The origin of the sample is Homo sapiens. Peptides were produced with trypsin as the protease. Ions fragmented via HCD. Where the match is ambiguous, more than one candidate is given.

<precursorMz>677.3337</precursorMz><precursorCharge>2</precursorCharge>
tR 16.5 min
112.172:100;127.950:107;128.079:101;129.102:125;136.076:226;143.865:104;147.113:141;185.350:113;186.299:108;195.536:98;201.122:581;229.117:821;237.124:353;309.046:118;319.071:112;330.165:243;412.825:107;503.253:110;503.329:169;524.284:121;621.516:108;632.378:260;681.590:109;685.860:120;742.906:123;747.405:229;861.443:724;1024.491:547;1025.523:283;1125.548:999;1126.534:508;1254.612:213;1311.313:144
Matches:
1. VETYNDESRIK (prob. 99%)
Modifications: none; Formula: C57H92N16O22; Error: -3.2 ppm; From protein: Replication protein A 70 kDa DNA-binding subunit (RPA1, P27694); Protein positions: 578-588
Peak labels:
112.172:100 <?>;127.950:107 <?>;128.079:101 <?>;129.102:125 <y1-H2O>;136.076:226 <imm Y>;143.865:104 <?>;147.113:141 <y1>;185.350:113 <?>;186.299:108 <?>;195.536:98 <?>;201.122:581 <a2>;229.117:821 <b2>;237.124:353 <?>;309.046:118 <?>;319.071:112 <?>;330.165:243 <b3>;412.825:107 <?>;503.253:110 <?>;503.329:169 <y4>;524.284:121 <?>;621.516:108 <?>;632.378:260 <y5>;681.590:109 <?>;685.860:120 <?>;742.906:123 <?>;747.405:229 <y6>;861.443:724 <y7>;1024.491:547 <y8>;1025.523:283 <?>;1125.548:999 <y9>;1126.534:508 <?>;1254.612:213 <y10>;1311.313:144 <?>